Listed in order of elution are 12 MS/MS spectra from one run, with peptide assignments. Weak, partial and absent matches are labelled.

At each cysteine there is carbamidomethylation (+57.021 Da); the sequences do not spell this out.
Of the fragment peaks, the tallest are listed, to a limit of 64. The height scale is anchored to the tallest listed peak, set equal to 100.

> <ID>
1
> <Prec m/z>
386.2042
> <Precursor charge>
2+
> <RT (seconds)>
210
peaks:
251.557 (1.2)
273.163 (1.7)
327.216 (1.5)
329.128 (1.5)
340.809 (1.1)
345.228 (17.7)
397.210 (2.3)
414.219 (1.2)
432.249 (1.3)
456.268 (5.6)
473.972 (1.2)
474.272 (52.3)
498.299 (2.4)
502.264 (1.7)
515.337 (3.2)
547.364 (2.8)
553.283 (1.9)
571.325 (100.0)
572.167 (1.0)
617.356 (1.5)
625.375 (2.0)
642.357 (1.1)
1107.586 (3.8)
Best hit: EAPEAVR
How sure: 0.85
Competing matches: other [0.15]
Marked peaks:
327.216 → y3-H2O
345.228 → y3
397.210 → internal PEAV
474.272 → y4
571.325 → y5
642.357 → y6

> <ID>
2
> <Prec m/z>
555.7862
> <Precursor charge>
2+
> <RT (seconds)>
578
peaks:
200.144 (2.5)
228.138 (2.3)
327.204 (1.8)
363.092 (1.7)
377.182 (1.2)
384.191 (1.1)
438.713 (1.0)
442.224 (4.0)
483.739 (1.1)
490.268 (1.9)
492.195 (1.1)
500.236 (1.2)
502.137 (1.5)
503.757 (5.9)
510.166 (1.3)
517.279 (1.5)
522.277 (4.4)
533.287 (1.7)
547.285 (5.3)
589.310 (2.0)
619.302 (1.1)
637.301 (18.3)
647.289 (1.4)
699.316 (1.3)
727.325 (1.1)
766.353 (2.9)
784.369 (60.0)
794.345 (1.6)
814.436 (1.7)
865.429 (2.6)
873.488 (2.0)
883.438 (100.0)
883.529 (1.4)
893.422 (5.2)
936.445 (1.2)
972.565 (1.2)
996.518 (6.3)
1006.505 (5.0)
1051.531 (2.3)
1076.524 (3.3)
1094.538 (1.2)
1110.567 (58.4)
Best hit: NIVFDSCKK
How sure: 0.95
Marked peaks:
228.138 → b2
327.204 → b3
442.224 → y7^2
510.166 → internal FDSC
522.277 → y4
637.301 → y5
766.353 → y6-H2O
784.369 → y6
865.429 → y7-H2O
883.438 → y7
996.518 → y8
1110.567 → precursor

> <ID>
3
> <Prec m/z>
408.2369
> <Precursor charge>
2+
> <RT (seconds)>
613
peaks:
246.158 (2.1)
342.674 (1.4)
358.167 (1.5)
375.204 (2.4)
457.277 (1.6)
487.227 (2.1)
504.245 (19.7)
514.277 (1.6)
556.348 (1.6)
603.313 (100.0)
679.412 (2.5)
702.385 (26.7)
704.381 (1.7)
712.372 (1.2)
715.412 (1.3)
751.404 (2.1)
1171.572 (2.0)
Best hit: LVVEEAR
How sure: 0.95
Marked peaks:
246.158 → y2
375.204 → y3
504.245 → y4
603.313 → y5
702.385 → y6

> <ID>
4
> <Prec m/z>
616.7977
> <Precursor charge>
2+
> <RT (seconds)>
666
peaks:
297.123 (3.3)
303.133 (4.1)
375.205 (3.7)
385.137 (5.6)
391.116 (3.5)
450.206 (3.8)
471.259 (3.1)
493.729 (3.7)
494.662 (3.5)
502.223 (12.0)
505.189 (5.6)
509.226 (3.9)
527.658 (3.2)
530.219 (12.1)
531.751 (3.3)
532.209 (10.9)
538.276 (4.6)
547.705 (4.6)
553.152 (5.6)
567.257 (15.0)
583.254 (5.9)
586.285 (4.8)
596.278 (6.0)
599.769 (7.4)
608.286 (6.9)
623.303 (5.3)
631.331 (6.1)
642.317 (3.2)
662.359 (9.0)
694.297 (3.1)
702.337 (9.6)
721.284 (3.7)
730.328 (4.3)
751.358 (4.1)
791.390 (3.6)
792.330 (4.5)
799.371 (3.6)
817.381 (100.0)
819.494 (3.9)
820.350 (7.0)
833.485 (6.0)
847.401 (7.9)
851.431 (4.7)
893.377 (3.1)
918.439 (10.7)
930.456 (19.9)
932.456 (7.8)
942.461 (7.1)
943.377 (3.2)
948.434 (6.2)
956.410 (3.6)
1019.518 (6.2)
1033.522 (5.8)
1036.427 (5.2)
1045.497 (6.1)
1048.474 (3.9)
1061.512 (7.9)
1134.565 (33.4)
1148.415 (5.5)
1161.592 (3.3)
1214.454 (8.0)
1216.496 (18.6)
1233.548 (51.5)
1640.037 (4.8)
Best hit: unknown

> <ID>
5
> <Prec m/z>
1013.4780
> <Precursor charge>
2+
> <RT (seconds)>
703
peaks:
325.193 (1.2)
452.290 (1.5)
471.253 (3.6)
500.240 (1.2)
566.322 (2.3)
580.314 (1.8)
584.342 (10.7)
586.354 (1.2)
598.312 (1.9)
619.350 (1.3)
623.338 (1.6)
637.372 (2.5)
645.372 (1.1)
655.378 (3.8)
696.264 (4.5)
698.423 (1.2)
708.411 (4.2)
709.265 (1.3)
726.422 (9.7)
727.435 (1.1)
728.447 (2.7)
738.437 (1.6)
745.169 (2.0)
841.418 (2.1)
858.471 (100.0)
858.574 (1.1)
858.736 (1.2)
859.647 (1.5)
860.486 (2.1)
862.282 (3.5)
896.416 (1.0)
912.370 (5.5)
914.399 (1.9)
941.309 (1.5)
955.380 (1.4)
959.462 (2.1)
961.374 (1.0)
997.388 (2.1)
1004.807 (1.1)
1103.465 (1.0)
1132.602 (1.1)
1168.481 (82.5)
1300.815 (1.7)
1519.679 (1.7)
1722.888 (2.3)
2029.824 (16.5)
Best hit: not identified

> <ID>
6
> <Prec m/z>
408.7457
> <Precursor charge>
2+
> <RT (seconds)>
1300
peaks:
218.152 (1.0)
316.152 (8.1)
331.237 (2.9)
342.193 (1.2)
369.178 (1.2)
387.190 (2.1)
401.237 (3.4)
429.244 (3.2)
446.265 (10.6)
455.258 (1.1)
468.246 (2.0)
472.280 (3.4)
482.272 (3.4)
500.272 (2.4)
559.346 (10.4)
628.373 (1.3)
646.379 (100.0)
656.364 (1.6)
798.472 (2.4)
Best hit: GISIDIAK
How sure: 0.95
Marked peaks:
218.152 → y2
316.152 → internal SID
331.237 → y3
446.265 → y4
468.246 → b5-H2O
559.346 → y5
628.373 → y6-H2O
646.379 → y6

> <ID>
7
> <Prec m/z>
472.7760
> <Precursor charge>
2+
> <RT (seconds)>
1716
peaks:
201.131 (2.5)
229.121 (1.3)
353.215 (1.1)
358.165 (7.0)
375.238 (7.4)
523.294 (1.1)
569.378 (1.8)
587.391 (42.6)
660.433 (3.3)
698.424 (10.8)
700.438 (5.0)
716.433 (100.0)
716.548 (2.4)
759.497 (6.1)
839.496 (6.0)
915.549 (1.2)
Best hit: DIEIVLSR
How sure: 0.65
Competing matches: other [0.35]
Marked peaks:
229.121 → b2
358.165 → b3
375.238 → y3
569.378 → y5-H2O
587.391 → y5
698.424 → y6-H2O
716.433 → y6

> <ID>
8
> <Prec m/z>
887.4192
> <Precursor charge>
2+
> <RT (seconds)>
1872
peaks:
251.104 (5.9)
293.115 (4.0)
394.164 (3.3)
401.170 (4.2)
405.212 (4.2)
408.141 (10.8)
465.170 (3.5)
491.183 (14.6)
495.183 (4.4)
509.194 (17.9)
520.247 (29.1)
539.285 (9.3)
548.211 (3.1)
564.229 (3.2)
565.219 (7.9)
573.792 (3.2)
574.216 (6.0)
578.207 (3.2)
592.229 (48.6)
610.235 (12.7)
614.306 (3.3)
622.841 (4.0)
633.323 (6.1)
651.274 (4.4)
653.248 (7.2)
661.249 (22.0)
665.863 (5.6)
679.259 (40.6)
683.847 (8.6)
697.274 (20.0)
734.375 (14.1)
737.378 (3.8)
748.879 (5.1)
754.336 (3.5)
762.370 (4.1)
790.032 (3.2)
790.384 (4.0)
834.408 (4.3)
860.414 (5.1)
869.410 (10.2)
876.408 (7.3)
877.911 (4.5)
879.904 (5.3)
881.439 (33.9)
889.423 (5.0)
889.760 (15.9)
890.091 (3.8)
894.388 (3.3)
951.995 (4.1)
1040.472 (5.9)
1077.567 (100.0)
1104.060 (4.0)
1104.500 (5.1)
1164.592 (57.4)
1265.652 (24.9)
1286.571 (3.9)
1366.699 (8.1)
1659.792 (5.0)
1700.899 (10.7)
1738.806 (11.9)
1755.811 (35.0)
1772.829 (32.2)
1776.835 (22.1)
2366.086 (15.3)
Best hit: not identified

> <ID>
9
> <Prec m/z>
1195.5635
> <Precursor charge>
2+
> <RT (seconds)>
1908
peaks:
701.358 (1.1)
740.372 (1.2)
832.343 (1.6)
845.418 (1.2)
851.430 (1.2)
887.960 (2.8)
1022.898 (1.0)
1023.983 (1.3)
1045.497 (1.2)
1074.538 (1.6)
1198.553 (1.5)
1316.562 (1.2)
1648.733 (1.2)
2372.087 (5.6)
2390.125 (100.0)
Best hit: unidentified

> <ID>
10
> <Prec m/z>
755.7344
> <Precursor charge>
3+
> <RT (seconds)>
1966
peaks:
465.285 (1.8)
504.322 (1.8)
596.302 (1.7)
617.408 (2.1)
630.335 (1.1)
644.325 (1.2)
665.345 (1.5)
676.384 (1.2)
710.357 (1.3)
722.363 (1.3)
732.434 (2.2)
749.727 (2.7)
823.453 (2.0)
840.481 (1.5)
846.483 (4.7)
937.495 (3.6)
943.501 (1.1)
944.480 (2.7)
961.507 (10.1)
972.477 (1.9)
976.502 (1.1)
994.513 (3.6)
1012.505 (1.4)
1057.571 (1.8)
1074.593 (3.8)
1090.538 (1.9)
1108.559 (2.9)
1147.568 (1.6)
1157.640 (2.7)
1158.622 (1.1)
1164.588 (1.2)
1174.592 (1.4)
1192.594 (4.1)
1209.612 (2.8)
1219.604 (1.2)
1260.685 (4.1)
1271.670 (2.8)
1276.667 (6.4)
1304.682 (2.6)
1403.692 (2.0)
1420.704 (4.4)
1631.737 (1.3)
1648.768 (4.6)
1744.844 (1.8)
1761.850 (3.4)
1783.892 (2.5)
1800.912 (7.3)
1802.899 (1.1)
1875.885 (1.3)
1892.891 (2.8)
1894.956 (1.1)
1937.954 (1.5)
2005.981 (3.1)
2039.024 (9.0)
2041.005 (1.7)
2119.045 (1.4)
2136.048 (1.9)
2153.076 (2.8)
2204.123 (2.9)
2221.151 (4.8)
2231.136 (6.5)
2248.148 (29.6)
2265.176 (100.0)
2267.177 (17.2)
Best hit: not identified

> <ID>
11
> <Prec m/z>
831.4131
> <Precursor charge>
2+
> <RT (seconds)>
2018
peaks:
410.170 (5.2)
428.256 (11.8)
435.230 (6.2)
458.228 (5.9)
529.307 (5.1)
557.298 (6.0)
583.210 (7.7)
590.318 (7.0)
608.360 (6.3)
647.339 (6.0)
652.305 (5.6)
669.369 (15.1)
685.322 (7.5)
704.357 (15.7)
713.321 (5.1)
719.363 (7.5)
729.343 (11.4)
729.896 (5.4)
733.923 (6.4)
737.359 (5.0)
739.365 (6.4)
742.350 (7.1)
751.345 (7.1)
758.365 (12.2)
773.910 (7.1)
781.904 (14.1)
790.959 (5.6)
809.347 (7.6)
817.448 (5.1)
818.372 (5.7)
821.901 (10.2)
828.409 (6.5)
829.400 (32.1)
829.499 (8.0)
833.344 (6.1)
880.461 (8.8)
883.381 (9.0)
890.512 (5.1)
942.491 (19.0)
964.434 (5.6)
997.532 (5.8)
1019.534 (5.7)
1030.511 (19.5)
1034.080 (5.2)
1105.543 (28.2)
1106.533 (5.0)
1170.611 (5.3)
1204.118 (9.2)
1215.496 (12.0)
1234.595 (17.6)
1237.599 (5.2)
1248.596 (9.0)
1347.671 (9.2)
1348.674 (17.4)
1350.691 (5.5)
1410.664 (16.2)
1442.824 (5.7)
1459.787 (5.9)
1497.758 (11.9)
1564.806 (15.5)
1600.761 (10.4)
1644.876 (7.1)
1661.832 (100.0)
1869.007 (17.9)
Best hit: VSQLEYLCYM(+15.99)LVK
How sure: 0.90
Marked peaks:
428.256 → b4
458.228 → internal SQLE
557.298 → b5
669.369 → y5
781.904 → y12^2
829.400 → y6
942.491 → y7
1105.543 → y8
1234.595 → y9
1347.671 → y10
1661.832 → precursor

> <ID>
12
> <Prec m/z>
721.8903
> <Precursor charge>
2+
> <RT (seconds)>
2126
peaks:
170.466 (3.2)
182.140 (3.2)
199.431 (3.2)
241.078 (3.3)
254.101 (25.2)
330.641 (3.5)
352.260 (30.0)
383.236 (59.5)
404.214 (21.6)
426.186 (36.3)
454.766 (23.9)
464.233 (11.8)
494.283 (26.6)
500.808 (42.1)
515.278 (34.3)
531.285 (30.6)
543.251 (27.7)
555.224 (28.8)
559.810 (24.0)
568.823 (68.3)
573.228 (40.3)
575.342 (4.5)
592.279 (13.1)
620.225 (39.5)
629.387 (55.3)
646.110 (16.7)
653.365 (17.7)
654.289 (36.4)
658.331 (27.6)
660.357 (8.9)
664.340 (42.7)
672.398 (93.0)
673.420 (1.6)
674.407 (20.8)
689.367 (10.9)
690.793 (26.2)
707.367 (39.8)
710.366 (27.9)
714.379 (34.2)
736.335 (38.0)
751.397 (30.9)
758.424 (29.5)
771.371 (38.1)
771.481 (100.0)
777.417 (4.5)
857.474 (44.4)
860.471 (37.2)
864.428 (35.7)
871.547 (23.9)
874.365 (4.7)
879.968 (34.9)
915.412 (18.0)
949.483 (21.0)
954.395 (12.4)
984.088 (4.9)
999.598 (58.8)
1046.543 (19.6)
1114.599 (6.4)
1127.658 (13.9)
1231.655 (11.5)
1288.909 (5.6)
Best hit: EWQEVVVGDILR
How sure: 0.70
Competing matches: other [0.30]
Marked peaks:
426.186 → b3-H2O
555.224 → b4-H2O
573.228 → b4
654.289 → b5-H2O
672.398 → y6
771.371 → b6
771.481 → y7
999.598 → y9
1127.658 → y10

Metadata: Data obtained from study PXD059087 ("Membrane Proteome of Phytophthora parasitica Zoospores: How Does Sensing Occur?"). Species sampled: Phytophthora nicotianae. Sample details: material: zoospore flagella membrane fraction; time: zoospore stage; medium: V8 liquid medium, then 2% water agar for 7 days, zoospores released in water; extract: membrane-enriched (Mem-PER), SDS-PAGE gel band in-gel tryptic digest. Protease used: trypsin. The measurements were made on timsTOF Pro.